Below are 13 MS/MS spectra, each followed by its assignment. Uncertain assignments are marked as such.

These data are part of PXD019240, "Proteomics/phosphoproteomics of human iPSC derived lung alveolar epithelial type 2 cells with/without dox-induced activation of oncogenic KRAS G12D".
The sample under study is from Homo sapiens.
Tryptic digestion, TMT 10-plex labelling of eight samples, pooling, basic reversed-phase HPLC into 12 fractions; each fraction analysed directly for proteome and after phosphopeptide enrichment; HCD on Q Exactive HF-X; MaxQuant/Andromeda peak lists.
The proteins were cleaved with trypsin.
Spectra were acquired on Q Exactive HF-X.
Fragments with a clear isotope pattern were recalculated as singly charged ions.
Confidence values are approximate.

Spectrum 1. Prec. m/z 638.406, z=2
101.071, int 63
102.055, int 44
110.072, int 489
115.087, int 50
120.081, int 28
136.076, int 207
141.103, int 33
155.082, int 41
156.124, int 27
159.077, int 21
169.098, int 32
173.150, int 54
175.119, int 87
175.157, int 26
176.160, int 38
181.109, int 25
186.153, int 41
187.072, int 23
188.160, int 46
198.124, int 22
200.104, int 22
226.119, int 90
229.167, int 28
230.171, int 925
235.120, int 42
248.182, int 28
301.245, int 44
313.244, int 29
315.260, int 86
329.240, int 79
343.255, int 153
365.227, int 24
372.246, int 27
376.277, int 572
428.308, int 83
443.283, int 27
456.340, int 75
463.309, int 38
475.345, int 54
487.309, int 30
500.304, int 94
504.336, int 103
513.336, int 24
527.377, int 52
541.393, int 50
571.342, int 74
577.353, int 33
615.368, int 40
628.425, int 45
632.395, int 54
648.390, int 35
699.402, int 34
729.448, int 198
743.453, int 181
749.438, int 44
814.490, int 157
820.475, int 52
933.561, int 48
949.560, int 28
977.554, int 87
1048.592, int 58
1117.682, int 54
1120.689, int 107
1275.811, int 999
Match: (tmt)-LLATANSK(tmt)
Estimated probability: 0.99
Annotated peaks:
| m/z | ion |
|---|---|
| 230.171 | intact tag |
| 315.260 | a1 |
| 343.255 | b1 |
| 376.277 | y1 |
| 456.340 | b2 |
| 463.309 | y2 |
| 527.377 | b3 |
| 577.353 | y3 |
| 628.425 | b4 |
| 648.390 | y4 |
| 749.438 | y5 |
| 820.475 | y6 |
| 933.561 | y7 |
| 1275.811 | p |

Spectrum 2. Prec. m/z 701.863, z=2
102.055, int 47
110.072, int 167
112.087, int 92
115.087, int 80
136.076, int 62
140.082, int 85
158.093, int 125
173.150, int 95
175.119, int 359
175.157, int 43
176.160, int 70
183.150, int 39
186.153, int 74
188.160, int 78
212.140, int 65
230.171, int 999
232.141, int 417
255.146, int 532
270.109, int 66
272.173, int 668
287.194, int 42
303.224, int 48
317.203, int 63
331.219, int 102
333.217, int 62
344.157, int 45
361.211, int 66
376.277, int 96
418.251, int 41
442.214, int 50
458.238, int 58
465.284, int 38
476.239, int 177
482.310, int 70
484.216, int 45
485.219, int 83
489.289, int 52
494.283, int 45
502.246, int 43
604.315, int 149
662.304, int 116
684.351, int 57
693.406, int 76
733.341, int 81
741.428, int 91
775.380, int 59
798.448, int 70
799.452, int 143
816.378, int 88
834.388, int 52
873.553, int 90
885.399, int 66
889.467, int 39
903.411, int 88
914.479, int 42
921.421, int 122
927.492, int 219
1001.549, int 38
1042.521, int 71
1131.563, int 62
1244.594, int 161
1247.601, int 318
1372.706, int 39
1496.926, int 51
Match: (tmt)-MDGEATSPLPR
Estimated probability: 0.99
Annotated peaks:
| m/z | ion |
|---|---|
| 102.055 | immonium E |
| 112.087 | immonium R-NH3 |
| 158.093 | y1-NH3 |
| 175.119 | y1 |
| 230.171 | intact tag |
| 255.146 | y2-NH3 |
| 272.173 | y2 |
| 333.217 | a1 |
| 361.211 | b1 |
| 465.284 | y4-NH3 |
| 476.239 | b2 |
| 482.310 | y4 |
| 662.304 | b4 |
| 733.341 | b5 |
| 741.428 | y7 |
| 816.378 | b6-H2O |
| 834.388 | b6 |
| 903.411 | b7-H2O |
| 921.421 | b7 |
| 927.492 | y9 |
| 1042.521 | y10 |
| 1131.563 | b9 |

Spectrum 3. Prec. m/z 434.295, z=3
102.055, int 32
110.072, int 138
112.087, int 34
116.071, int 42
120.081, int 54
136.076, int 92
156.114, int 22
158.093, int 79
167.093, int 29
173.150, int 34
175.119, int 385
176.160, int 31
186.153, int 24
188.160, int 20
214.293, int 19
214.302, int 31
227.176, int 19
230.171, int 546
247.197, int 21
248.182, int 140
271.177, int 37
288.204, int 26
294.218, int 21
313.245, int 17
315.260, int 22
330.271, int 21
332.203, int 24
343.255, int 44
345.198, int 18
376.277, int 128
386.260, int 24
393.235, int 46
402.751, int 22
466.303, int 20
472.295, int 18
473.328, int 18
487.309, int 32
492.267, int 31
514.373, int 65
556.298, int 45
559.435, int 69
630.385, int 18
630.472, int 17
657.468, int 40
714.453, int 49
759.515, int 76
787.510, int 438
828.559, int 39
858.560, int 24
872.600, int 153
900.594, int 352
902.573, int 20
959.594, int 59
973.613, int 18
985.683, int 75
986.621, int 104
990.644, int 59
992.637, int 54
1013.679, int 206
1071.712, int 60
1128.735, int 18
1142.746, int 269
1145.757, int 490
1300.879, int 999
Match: (tmt)-K(tmt)AELLLR
Estimated probability: 0.98
Annotated peaks:
| m/z | ion |
|---|---|
| 102.055 | immonium E |
| 112.087 | immonium R-NH3 |
| 158.093 | y1-NH3 |
| 175.119 | y1 |
| 230.171 | intact tag |
| 271.177 | y2-NH3 |
| 288.204 | y2 |
| 294.218 | b1++ |
| 514.373 | y4 |
| 559.435 | a1 |
| 630.472 | a2 |
| 714.453 | y6 |
| 759.515 | a3 |
| 787.510 | b3 |
| 872.600 | a4 |
| 900.594 | b4 |
| 985.683 | a5 |
| 1013.679 | b5 |
| 1300.879 | p |

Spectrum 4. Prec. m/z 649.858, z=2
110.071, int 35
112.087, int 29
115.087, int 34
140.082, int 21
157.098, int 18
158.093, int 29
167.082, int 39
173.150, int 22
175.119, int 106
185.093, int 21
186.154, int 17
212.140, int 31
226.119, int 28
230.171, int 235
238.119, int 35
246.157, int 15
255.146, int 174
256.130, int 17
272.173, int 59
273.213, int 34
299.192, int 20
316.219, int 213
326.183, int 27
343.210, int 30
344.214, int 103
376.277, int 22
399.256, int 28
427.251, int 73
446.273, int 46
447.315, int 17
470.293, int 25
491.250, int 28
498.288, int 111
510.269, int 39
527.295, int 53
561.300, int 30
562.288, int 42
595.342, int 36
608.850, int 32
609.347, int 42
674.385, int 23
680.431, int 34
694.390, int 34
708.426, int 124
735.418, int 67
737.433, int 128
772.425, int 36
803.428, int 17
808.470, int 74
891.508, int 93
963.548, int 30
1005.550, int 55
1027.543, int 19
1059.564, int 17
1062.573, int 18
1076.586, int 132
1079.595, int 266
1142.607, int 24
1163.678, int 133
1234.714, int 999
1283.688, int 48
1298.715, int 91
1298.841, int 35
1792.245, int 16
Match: (tmt)-NM(ox)APLPSAPR
Estimated probability: 0.99
Annotated peaks:
| m/z | ion |
|---|---|
| 112.087 | immonium R-NH3 |
| 158.093 | y1-NH3 |
| 175.119 | y1 |
| 230.171 | intact tag |
| 238.119 | int PSA-H2O |
| 255.146 | y2-NH3 |
| 256.130 | int PSA |
| 272.173 | y2 |
| 316.219 | a1 |
| 326.183 | y3-NH3 |
| 343.210 | y3 |
| 344.214 | b1 |
| 427.251 | b2-CH4SO |
| 491.250 | b2 |
| 498.288 | b3-CH4SO |
| 510.269 | y5-NH3 |
| 527.295 | y5 |
| 562.288 | b3 |
| 595.342 | b4-CH4SO |
| 708.426 | b5-CH4SO |
| 737.433 | y7 |
| 772.425 | b5 |
| 808.470 | y8 |
| 891.508 | y9-CH4SO |
| 963.548 | b8-CH4SO |
| 1027.543 | b8 |
| 1298.715 | p |

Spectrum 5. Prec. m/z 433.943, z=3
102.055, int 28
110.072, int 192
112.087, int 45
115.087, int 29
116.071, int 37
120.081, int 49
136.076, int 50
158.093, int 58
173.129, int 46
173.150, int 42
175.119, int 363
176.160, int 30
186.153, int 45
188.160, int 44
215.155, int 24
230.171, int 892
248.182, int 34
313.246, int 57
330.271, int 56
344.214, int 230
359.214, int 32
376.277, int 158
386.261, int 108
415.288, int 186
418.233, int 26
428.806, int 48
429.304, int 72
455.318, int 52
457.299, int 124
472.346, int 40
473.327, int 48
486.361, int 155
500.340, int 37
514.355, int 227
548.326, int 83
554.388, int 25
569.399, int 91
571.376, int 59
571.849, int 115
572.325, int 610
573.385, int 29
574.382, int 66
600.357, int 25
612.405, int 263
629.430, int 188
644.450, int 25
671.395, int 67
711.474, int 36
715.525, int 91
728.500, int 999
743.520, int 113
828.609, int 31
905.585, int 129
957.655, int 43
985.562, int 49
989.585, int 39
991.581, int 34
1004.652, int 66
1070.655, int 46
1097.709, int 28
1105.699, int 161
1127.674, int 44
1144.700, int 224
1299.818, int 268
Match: (tmt)-NIDVPK(tmt)R
Estimated probability: 0.98
Annotated peaks:
| m/z | ion |
|---|---|
| 112.087 | immonium R-NH3 |
| 158.093 | y1-NH3 |
| 175.119 | y1 |
| 230.171 | intact tag |
| 344.214 | b1 |
| 429.304 | a2 |
| 457.299 | b2 |
| 554.388 | int VPK(tmt) |
| 572.325 | b3 |
| 612.405 | y3-NH3 |
| 629.430 | y3 |
| 671.395 | b4 |
| 711.474 | y4-NH3 |
| 728.500 | y4 |
| 1299.818 | p |

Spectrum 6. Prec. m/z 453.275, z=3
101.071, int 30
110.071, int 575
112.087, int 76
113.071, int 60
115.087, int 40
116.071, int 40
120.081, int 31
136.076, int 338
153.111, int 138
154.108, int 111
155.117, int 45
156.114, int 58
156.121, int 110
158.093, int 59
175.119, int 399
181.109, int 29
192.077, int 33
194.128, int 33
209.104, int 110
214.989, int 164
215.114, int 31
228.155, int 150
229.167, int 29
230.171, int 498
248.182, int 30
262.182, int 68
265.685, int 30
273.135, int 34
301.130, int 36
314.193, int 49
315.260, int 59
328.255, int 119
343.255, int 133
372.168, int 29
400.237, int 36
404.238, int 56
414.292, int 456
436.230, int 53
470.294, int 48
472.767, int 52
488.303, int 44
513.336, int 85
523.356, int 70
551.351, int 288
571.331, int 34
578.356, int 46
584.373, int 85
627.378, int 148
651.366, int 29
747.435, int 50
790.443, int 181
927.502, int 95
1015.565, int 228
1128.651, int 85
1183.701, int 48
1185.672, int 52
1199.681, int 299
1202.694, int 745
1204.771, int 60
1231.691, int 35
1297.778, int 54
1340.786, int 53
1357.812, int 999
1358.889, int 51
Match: (tmt)-LADRIQLSGR
Estimated probability: 0.55
Annotated peaks:
| m/z | ion |
|---|---|
| 101.071 | immonium Q |
| 112.087 | immonium R-NH3 |
| 158.093 | y1-NH3 |
| 175.119 | y1 |
| 215.114 | y2-NH3 |
| 230.171 | intact tag |
| 315.260 | a1 |
| 343.255 | b1 |
| 414.292 | b2 |
| 472.767 | y8++ |
| 927.502 | y8-NH3 |
| 1015.565 | y9 |
| 1183.701 | b9 |
| 1357.812 | p |

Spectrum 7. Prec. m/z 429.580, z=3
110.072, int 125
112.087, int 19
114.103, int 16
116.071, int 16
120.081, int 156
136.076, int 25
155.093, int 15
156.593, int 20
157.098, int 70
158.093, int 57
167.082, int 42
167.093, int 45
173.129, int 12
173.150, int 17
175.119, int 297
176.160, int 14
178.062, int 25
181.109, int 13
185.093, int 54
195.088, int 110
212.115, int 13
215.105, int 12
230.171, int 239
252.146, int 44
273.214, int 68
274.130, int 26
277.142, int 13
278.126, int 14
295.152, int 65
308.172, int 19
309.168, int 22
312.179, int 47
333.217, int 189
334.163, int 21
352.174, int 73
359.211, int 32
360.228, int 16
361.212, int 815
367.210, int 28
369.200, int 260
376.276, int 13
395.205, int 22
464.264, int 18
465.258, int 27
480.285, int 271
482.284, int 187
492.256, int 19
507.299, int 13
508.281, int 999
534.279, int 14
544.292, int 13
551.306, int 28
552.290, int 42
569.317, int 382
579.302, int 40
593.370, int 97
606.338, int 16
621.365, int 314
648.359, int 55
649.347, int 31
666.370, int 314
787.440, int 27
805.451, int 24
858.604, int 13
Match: (tmt)-MFLPSLGHR
Estimated probability: 0.99
Annotated peaks:
| m/z | ion |
|---|---|
| 110.072 | immonium H |
| 112.087 | immonium R-NH3 |
| 120.081 | immonium F |
| 156.593 | y2++ |
| 157.098 | int PS-CO |
| 158.093 | y1-NH3 |
| 167.082 | int PS-H2O |
| 167.093 | int GH-CO |
| 175.119 | y1 |
| 185.093 | int PS |
| 195.088 | int GH |
| 230.171 | intact tag |
| 295.152 | y2-NH3 |
| 308.172 | int LGH |
| 312.179 | y2 |
| 333.217 | a1 |
| 352.174 | y3-NH3 |
| 361.212 | b1 |
| 369.200 | y3 |
| 395.205 | int SLGH |
| 465.258 | y4-NH3 |
| 480.285 | a2 |
| 482.284 | y4 |
| 492.256 | int PSLGH |
| 508.281 | b2 |
| 551.306 | y5-H2O |
| 552.290 | y5-NH3 |
| 569.317 | y5 |
| 593.370 | a3 |
| 621.365 | b3 |
| 648.359 | y6-H2O |
| 649.347 | y6-NH3 |
| 666.370 | y6 |
| 787.440 | b5-H2O |
| 805.451 | b5 |

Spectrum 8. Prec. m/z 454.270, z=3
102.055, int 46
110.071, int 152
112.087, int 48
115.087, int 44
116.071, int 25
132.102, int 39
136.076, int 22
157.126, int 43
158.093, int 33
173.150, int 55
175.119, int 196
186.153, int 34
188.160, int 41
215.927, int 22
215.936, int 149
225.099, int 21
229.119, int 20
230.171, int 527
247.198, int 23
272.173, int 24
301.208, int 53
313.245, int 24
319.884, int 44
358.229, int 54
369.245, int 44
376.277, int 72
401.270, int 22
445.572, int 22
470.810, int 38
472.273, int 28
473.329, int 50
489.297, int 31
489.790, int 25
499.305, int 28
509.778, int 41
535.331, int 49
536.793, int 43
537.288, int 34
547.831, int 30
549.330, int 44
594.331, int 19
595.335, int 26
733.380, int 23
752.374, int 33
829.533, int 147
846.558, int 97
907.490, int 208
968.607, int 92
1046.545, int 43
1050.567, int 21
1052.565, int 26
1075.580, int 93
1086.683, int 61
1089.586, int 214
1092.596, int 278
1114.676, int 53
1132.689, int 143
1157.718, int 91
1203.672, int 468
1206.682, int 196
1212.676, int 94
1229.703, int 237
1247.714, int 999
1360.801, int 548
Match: (tmt)-AGNK(tmt)REDL
Estimated probability: 0.90
Annotated peaks:
| m/z | ion |
|---|---|
| 102.055 | immonium E |
| 112.087 | immonium R-NH3 |
| 132.102 | y1 |
| 229.119 | y2-H2O |
| 230.171 | intact tag |
| 301.208 | b1 |
| 358.229 | b2 |
| 472.273 | b3 |
| 549.330 | b6-NH3++ |
| 829.533 | b4 |
| 968.607 | b5-NH3 |
| 1086.683 | a6 |
| 1114.676 | b6 |
| 1212.676 | b7-NH3 |
| 1229.703 | b7 |
| 1360.801 | p |

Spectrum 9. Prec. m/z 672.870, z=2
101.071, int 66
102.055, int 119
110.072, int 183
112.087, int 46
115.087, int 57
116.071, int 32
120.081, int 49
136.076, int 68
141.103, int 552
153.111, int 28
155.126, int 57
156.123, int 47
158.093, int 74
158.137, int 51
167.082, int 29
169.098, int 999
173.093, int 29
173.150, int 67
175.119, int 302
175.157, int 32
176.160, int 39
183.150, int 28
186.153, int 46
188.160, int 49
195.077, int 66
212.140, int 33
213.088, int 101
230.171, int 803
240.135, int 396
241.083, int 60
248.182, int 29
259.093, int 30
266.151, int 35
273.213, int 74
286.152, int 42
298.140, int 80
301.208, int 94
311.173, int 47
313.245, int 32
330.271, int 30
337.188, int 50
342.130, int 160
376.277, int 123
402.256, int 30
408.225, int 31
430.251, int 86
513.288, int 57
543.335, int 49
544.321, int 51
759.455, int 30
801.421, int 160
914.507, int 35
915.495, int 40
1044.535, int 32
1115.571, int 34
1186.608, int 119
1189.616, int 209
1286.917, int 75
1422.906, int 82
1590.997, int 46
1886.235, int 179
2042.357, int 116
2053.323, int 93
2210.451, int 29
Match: (tmt)-AEIEELQQR
Estimated probability: 0.99
Annotated peaks:
| m/z | ion |
|---|---|
| 101.071 | immonium Q |
| 102.055 | immonium E |
| 112.087 | immonium R-NH3 |
| 158.093 | y1-NH3 |
| 175.119 | y1 |
| 230.171 | intact tag |
| 273.213 | a1 |
| 286.152 | y2-NH3 |
| 301.208 | b1 |
| 337.188 | y5++ |
| 402.256 | a2 |
| 430.251 | b2 |
| 543.335 | b3 |
| 544.321 | y4 |
| 801.421 | b5 |
| 914.507 | b6 |
| 915.495 | y7 |
| 1044.535 | y8 |

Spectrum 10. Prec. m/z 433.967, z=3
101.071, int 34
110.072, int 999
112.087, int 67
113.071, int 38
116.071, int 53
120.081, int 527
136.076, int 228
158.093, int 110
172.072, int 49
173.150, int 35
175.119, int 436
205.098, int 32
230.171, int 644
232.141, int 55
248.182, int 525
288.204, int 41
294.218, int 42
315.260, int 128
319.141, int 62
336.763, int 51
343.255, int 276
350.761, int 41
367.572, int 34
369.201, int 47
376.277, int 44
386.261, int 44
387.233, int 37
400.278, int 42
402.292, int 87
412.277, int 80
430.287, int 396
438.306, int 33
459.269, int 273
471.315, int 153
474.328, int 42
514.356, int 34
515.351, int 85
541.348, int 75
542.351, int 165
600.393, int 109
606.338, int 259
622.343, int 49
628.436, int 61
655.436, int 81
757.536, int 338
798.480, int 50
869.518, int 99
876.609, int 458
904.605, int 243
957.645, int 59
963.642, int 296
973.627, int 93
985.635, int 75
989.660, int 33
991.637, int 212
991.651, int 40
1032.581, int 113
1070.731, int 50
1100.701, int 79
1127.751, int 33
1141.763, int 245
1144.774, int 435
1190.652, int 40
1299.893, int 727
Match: (tmt)-IQIALK(tmt)R
Estimated probability: 0.65
Annotated peaks:
| m/z | ion |
|---|---|
| 101.071 | immonium Q |
| 112.087 | immonium R-NH3 |
| 158.093 | y1-NH3 |
| 175.119 | y1 |
| 230.171 | intact tag |
| 315.260 | a1 |
| 343.255 | b1 |
| 471.315 | b2 |
| 515.351 | y2-NH3 |
| 628.436 | y3-NH3 |
| 655.436 | b4 |
| 957.645 | y6 |
| 1299.893 | p |

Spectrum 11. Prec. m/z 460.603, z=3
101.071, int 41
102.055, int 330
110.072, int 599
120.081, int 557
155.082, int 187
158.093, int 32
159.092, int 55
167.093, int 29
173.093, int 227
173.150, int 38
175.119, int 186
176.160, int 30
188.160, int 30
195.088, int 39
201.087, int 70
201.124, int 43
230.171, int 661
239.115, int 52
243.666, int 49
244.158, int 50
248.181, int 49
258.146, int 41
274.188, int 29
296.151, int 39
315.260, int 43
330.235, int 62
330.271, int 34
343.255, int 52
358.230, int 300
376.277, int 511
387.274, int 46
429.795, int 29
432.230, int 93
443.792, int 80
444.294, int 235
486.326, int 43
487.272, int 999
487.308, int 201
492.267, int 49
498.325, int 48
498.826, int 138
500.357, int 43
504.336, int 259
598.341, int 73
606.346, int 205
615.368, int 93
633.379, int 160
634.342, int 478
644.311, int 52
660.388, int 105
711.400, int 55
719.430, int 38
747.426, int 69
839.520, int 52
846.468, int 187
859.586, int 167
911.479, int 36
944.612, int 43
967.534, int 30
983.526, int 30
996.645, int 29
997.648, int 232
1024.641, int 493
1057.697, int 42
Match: (tmt)-QEFLEQK(tmt)
Estimated probability: 0.99
Annotated peaks:
| m/z | ion |
|---|---|
| 101.071 | immonium Q |
| 102.055 | immonium E |
| 120.081 | immonium F |
| 230.171 | intact tag |
| 244.158 | y2-NH3++ |
| 330.235 | a1 |
| 358.230 | b1 |
| 376.277 | y1 |
| 486.326 | y2-H2O |
| 487.272 | b2 |
| 487.308 | y2-NH3 |
| 504.336 | y2 |
| 606.346 | a3 |
| 615.368 | y3-H2O |
| 633.379 | y3 |
| 634.342 | b3 |
| 719.430 | a4 |
| 747.426 | b4 |

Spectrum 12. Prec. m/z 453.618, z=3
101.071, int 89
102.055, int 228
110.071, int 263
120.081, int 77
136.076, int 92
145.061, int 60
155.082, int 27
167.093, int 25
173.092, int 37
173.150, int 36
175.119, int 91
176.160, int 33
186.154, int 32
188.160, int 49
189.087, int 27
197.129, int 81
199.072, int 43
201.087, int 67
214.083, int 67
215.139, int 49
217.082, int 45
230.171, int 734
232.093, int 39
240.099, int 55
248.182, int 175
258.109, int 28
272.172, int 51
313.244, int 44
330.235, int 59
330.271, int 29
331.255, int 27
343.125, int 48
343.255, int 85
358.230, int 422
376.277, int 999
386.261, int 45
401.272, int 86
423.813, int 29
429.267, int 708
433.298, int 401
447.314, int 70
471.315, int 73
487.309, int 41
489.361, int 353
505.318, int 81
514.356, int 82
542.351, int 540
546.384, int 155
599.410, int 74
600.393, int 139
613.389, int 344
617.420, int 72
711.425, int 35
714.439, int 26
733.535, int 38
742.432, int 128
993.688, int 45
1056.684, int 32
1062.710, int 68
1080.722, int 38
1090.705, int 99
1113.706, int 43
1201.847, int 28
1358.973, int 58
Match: (tmt)-QALAEQLK(tmt)
Estimated probability: 0.99
Annotated peaks:
| m/z | ion |
|---|---|
| 101.071 | immonium Q |
| 102.055 | immonium E |
| 173.092 | int AE-CO |
| 201.087 | int AE |
| 230.171 | intact tag |
| 240.099 | int EQ-H2O |
| 258.109 | int EQ |
| 330.235 | a1 |
| 358.230 | b1 |
| 376.277 | y1 |
| 401.272 | a2 |
| 429.267 | b2 |
| 489.361 | y2 |
| 514.356 | a3 |
| 542.351 | b3 |
| 599.410 | y3-H2O |
| 600.393 | y3-NH3 |
| 613.389 | b4 |
| 617.420 | y3 |
| 714.439 | a5 |
| 742.432 | b5 |

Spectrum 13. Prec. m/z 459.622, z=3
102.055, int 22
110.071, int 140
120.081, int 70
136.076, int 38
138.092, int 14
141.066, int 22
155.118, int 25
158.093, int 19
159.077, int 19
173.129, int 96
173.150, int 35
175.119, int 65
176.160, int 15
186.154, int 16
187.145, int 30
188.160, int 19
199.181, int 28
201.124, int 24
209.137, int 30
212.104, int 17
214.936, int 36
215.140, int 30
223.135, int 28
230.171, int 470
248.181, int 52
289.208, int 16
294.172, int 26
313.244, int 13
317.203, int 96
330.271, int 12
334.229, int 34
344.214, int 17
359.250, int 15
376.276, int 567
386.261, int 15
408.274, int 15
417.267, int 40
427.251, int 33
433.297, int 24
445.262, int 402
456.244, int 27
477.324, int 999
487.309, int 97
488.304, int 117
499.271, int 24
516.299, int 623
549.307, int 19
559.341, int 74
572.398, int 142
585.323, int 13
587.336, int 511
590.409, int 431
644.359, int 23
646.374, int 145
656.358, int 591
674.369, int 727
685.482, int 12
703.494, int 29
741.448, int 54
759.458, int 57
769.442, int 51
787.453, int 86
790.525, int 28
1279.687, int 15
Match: (tmt)-SQAASILTK(tmt)
Estimated probability: 0.99
Annotated peaks:
| m/z | ion |
|---|---|
| 141.066 | int AS-H2O |
| 159.077 | int AS |
| 173.129 | int SI-CO |
| 187.145 | int LT-CO |
| 201.124 | int SI |
| 215.140 | int LT |
| 230.171 | intact tag |
| 289.208 | a1 |
| 317.203 | b1 |
| 359.250 | y1-NH3 |
| 376.276 | y1 |
| 417.267 | a2 |
| 427.251 | b2-H2O |
| 445.262 | b2 |
| 477.324 | y2 |
| 488.304 | a3 |
| 499.271 | b3-NH3 |
| 516.299 | b3 |
| 559.341 | a4 |
| 572.398 | y3-H2O |
| 587.336 | b4 |
| 590.409 | y3 |
| 646.374 | a5 |
| 656.358 | b5-H2O |
| 674.369 | b5 |
| 685.482 | y4-H2O |
| 703.494 | y4 |
| 759.458 | a6 |
| 769.442 | b6-H2O |
| 787.453 | b6 |
| 790.525 | y5 |